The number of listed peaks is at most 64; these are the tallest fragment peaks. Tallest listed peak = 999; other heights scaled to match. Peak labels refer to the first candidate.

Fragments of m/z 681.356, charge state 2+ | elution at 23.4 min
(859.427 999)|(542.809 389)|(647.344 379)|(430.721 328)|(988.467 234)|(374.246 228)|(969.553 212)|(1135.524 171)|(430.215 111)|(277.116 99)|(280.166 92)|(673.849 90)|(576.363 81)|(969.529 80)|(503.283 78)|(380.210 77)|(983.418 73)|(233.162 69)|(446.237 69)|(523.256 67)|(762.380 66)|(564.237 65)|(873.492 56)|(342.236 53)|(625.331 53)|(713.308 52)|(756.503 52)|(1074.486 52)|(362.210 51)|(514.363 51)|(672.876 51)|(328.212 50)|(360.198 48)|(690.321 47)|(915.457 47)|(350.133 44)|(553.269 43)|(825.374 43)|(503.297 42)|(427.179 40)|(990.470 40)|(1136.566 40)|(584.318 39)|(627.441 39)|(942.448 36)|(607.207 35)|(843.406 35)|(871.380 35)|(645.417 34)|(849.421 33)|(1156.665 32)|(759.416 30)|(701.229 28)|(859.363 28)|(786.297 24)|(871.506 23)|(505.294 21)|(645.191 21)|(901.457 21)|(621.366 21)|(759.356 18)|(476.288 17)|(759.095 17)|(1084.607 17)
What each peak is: 647.344: y5, 762.380: y6 +D, 859.427: y7 +P, 430.215: y7^2, 988.467: y8 +E, 1135.524: y9 +F, 374.246: b3 +LLF, 503.283: b4 +E, 277.116: int. FE
Suggested sequence: LLFEPDPFIDR [99%]
Modified residues: none
Share of listed intensity explained: 42%
Protein: Enolase C-terminal domain-containing protein (Amuc_1816, B2UN23)
Organism: Akkermansia muciniphila
Residues the ladder does not order: P7-R11

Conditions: The biological material was derived from Akkermansia muciniphila ATCC BAA-835. The sample: strain: ATCC BAA-835; treatment: monoculture; medium: BHI base medium; material: cell pellet; time: 24 h. Proteolysis was carried out with trypsin. For these measurements the instrument was timsTOF Pro.